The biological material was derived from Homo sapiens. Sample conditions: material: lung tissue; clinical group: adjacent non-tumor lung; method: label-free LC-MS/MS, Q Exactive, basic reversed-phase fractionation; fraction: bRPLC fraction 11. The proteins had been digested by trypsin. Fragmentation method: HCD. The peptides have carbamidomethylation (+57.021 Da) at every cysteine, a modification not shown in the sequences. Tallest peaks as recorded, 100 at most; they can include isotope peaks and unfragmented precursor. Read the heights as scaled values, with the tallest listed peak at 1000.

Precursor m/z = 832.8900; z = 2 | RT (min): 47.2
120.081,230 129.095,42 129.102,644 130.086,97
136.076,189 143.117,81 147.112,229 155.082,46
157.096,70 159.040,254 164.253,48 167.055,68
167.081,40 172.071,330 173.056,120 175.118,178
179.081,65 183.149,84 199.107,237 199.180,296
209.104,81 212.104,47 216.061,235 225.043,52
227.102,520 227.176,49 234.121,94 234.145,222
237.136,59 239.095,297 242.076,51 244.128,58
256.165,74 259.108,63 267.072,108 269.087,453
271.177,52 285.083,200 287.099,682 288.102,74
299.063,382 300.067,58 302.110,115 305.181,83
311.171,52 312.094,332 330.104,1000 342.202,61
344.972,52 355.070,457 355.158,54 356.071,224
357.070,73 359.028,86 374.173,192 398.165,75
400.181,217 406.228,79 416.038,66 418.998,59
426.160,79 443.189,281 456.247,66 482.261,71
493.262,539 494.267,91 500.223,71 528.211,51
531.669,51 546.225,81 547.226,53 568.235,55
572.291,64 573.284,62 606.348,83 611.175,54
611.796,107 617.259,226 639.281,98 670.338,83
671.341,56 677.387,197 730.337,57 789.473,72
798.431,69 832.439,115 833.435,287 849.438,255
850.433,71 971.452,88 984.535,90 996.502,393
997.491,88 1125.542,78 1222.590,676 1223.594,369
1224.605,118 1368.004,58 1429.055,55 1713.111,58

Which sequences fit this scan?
{"[Carbamyl]-N[Deamidated]GNLPEFGDAISTASK": "99%"}

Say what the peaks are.
| m/z | ion |
|---|---|
| 147.11 | y1+ +K |
| 234.15 | y2+ +S |
| 305.18 | y3+ +A |
| 406.23 | y4+ +T |
| 493.26 | y5+ +S |
| 606.35 | y6+ +I |
| 677.39 | y7+ +A |
| 849.44 | y9+ +GD |
| 996.50 | y10+ +F |
| 1125.54 | y11+ +E |
| 1222.59 | y12+ +P |
| 611.80 | y12++ |
| 159.04 | b1+ +[Carbamyl]-N[Deamidated] |
| 216.06 | b2+ +G |
| 330.10 | b3+ +N |
| 443.19 | b4+ +L |
| 129.10 | y1-H2O+ |
| 130.09 | y1-NH3+ |
| 312.09 | b3-H2O+ |
| 426.16 | b4-NH3+ |
| 302.11 | a3+ |
| 374.17 | int PEF |
| 617.26 | int PEFGDA |
| 120.08 | imm. F |
| 494.27 | y5+ 13C |
| 1223.59 | y12+ 13C |
| 1224.61 | y12+ 13C2 |

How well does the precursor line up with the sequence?
Error -2.1 ppm vs. calculated m/z 832.8917.

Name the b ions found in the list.
b1, b2, b3 and b4.

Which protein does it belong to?
Talin-1 (TLN1, Q9Y490), residues 1416 to 1431.